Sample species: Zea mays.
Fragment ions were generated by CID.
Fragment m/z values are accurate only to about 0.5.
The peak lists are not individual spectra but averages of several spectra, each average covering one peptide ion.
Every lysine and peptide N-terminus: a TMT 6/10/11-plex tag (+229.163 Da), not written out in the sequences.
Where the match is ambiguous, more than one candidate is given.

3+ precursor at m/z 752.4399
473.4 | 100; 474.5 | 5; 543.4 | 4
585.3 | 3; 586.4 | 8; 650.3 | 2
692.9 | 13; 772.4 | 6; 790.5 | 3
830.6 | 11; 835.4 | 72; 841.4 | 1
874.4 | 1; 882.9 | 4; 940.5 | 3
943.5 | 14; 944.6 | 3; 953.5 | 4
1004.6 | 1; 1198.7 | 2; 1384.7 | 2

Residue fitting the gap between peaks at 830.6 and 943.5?
Delta = 112.9; match: leucine or isoleucine (L/I) (residue mass 113.1).

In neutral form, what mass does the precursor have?
Neutral mass = 3 × (m/z − 1.00728) = 2254.298 Da.

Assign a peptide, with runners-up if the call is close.
SIITGELPTGWVDALPK [99%]

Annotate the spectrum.
473.4,y2
474.5,y2 13C
543.4,b3
586.4,y3
692.9,b11++
772.4,y5
830.6,b6
835.4,b14++
882.9,b15-H2O++
940.5,b16++
943.5,b7
944.6,b7 13C
1198.7,b10
1384.7,b11

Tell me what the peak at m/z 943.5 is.
At m/z 943.5: b7, corresponding to the first 7 residues (SIITGEL), charge 1+.

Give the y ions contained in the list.
y2, y3 and y5.